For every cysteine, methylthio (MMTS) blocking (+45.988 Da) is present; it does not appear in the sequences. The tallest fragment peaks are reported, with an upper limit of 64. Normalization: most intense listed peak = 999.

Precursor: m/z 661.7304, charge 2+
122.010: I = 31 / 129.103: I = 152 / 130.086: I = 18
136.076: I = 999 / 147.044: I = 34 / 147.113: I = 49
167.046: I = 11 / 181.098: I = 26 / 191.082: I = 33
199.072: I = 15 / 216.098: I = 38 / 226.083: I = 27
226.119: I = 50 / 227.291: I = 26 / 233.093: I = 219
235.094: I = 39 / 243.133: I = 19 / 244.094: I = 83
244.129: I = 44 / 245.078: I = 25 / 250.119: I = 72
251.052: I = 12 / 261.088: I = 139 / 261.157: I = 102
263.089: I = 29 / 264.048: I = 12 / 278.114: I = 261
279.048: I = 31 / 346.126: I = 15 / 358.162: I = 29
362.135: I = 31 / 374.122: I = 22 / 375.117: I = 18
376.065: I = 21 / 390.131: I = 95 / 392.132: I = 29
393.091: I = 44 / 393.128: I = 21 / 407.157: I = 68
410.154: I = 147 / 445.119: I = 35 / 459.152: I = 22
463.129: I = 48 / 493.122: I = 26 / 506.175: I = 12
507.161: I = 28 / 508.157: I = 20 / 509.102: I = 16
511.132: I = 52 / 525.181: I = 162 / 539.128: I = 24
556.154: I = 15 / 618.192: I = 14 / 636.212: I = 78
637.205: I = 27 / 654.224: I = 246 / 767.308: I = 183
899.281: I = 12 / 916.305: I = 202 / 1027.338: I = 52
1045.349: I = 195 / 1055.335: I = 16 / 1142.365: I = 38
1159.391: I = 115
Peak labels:
129.103,y1-H2O
130.086,y1-NH3
136.076,imm Y
147.113,y1
216.098,internal-NE-CO
226.083,internal-NE-H2O
235.094,internal-CI-CO
243.133,internal-IE
244.094,internal-NE
244.129,y2-NH3
245.078,internal-ED
250.119,a2
251.052,internal-EC-CO
261.088,b2-NH3
261.157,y2
263.089,internal-CI
264.048,internal-CN
278.114,b2
279.048,internal-EC
358.162,internal-IED
374.122,internal-ECI-H2O
390.131,b3-NH3
392.132,internal-ECI
393.091,internal-NEC
393.128,y3-NH3
407.157,b3
410.154,y3
506.175,internal-NECI
507.161,internal-CIED
508.157,y4-NH3
525.181,y4
539.128,b4-NH3
556.154,b4
636.212,y5-H2O
654.224,y5
767.308,y6
899.281,y7-NH3
916.305,y7
1027.338,y8-H2O
1045.349,y8
1142.365,y9-NH3
1159.391,y9
Match: YNECIEDCNK - confident, 99%
Modifications: only the fixed ones; Molecular formula: C51H79N13O20S4; Bonds covered: 9 of 9; Measured neutral mass: 1321.446 Da; Residues the ladder does not order: none

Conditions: Species sampled: Arabidopsis thaliana. Conditions of this sample: strain: Col-0; material: seedlings, 7-day-old; extract: streptavidin pull-down of biotinylated proteins, on-bead trypsin digest. Protease used: trypsin. Data were collected with HCD fragmentation on Orbitrap Exploris 480.